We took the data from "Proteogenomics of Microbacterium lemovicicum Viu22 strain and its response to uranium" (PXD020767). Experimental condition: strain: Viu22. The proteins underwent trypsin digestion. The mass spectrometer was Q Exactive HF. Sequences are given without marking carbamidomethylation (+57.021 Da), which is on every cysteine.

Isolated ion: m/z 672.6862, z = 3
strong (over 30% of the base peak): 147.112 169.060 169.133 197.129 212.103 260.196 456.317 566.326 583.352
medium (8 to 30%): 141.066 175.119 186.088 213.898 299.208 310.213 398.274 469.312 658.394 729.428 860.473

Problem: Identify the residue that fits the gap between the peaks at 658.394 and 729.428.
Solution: Peak-to-peak difference 71.034; matches alanine (A), residue mass 71.037.

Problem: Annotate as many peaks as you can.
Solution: y1 at 147.11 | int(PV-CO) at 169.13 | int(AN) at 186.09 | int(PV) at 197.13 | int(NP) at 212.10 | y2 at 260.20 | b3 at 299.21 | int(PVL) at 310.21 | b4 at 398.27 | y4 at 456.32 | b5 at 469.31 | b6-NH3 at 566.33 | b6 at 583.35 | y6 at 658.39 | y7 at 729.43 | y8 at 860.47

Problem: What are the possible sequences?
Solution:
* KGIVANPNCTTMAAMPVLK | high, 99%

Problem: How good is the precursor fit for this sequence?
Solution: A theoretical m/z of 672.6861 puts the error at +0.1 ppm.

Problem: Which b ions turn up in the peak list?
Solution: b3, b4, b5 and b6.